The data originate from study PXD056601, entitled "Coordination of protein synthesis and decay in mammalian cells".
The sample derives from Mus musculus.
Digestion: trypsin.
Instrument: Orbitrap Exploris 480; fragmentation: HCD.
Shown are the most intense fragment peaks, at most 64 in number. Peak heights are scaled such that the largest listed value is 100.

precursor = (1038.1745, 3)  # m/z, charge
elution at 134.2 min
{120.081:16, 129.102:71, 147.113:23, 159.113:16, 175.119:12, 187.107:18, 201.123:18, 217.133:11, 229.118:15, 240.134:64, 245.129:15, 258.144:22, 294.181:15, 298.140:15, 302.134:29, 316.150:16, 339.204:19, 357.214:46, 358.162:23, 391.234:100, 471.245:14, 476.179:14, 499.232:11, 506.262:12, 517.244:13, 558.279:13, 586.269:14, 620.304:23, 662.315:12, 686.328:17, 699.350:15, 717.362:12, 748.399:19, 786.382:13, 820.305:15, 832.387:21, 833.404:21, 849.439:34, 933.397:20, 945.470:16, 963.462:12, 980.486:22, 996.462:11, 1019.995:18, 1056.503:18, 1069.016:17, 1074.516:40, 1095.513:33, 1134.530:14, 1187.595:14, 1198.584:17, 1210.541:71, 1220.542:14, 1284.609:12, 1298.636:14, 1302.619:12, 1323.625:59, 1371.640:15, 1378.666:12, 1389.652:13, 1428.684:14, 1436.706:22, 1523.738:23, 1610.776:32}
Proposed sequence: EKVC(+57.02)SIDLEIDSLSSLLDDMTKNDPFK (confidence 0.99)
Modified residues: carbamidomethylation on C4
Monoisotopic mass: 3111.4992 Da
Intensity explained: 85%
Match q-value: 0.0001
Organism: Mus musculus
Neutral mass: 3111.502 Da
Fragment annotation: {"y1": 147.11, "y2": 294.18, "y3": 391.23, "y4": 506.26, "y5": 620.30, "y6": 748.40, "y7": 849.44, "y8": 980.49, "y9": 1095.51, "y10": 1210.54, "y11": 1323.63, "y11²⁺": 662.32, "y12": 1436.71, "y13": 1523.74, "y14": 1610.78, "y17²⁺": 963.46, "y18²⁺": 1020.00, "y21²⁺": 1198.58, "y23²⁺": 1298.64, "y24²⁺": 1378.67, "b2": 258.14, "b3": 357.21, "b4": 517.24, "b6": 717.36, "b7": 832.39, "b8": 945.47, "b9": 1074.52, "b10": 1187.60, "b11": 1302.62, "b12": 1389.65, "y1-H2O": 129.10, "b2-H2O": 240.13, "b3-H2O": 339.20, "b4-H2O": 499.23, "b5-H2O": 586.27, "b6-H2O": 699.35, "b9-H2O": 1056.50, "b11-H2O": 1284.61, "b12-H2O": 1371.64, "b12-H2O²⁺": 686.33, "b14-H2O²⁺": 786.38, "internal SI": 201.12, "internal PF-CO": 217.13, "internal ID": 229.12, "internal PF": 245.13, "internal SID-H2O": 298.14, "internal SID": 316.15, "internal DLE": 358.16, "internal IDLE": 471.25, "internal C(+57.02)SID": 476.18, "immonium F": 120.08}